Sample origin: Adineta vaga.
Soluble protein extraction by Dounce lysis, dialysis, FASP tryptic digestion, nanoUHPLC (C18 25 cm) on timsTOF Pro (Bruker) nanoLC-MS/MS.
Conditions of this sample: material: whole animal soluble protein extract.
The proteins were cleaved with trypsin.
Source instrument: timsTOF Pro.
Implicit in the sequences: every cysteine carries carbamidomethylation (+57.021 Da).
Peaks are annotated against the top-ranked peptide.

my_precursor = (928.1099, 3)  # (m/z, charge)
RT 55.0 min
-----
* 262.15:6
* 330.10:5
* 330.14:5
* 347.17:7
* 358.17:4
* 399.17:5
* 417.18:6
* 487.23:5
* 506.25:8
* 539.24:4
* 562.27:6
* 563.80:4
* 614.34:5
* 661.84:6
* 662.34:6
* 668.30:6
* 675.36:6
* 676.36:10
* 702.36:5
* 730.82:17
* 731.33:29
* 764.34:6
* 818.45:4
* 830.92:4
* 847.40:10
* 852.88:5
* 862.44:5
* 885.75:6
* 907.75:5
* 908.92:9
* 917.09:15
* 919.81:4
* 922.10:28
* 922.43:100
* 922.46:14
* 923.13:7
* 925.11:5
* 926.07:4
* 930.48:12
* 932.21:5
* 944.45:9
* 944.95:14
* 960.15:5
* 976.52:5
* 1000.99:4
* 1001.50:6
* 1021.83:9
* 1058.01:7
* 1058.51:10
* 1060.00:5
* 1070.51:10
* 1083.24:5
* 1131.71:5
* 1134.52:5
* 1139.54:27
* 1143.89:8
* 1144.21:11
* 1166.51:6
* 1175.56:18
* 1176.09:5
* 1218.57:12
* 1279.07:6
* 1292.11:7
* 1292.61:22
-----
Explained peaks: 262.15: y2+ +SR; 562.27: y4+ +HY; 675.36: y5+ +L; 847.40: y7+ +GD; 730.82: y13++; 908.92: y16++ +LKD; 944.45: y17++ +A; 1000.99: y18++ +L; 1058.01: y19++ +N; 1139.54: y20++ +Y; 1218.57: y22++ +SA; 1292.11: y23++ +F; 347.17: b3+ +QAF; 668.30: b6+ +SAY; 661.84: b12++; 330.14: b3-NH3+; 417.18: b4-NH3+; 487.23: b5-H2O+; 764.34: b7-H2O+; 922.10: precursor-H2O+++; 922.43: precursor-NH3+++; 662.34: b12++ isotope; 731.33: y13++ isotope; 944.95: y17++ isotope; 1058.51: y19++ isotope
Sequence: QAFSAYNLALKDPASENDGDLHYSR
Probability correct: 99%
Competing matches: none
PTMs: none; Mass error: +3.0 ppm; Matched intensity: 56%